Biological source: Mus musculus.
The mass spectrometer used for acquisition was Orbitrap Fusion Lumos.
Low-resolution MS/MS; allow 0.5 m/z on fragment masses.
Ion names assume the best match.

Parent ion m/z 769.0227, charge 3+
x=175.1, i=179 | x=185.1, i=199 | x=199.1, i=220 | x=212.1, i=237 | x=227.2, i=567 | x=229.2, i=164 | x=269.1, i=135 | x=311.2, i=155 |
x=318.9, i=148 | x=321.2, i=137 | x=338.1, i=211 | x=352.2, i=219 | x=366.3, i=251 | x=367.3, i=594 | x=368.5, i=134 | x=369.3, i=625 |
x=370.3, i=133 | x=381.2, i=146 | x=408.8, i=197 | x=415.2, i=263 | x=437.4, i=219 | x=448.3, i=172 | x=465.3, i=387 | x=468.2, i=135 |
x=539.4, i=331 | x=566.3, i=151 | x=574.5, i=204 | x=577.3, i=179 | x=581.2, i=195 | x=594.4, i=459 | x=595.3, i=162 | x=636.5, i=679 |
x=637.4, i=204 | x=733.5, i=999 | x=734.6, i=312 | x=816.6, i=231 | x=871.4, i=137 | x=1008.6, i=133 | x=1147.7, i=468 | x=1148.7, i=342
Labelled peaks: 175.1 = y1; 369.3 = y3; 539.4 = y5; 636.5 = y6; 318.9 = y6²⁺; 733.5 = y7; 367.3 = y7²⁺; 871.4 = y16²⁺; 338.1 = b3; 311.2 = b6²⁺; 352.2 = y3-NH3; 816.6 = y8-H3PO4; 408.8 = y8-H3PO4²⁺; 1147.7 = y11-H3PO4; 574.5 = y11-H3PO4²⁺; 321.2 = b3-NH3; 1008.6 = b19-H2O²⁺; 370.3 = y3+i; 637.4 = y6+i; 734.6 = y7+i
Interpretation: [Gln->pyro-Glu]-QEPEPGPNVEPSFT[Phospho]PPAVPPR
Estimated probability: 95%
Alternative assignments: [Gln->pyro-Glu]-QEPEPGPNVEPS[Phospho]FTPPAVPPR [5%]
Positional isomers that this scan does not fully resolve.
Mods: cyclisation to pyroglutamate on the N-terminus and phosphorylation on T14
Elemental formula: C101H150N25O35P
Backbone bonds with an ion: 8 of 20
From protein: Microtubule-associated protein 1A (Map1a, Q9QYR6)
Protein's organism: Mus musculus
Measured neutral mass: 2304.046 Da
Order not fixed by the main ion series: Q1-P3, E4-P5, P7-T14, A17-V18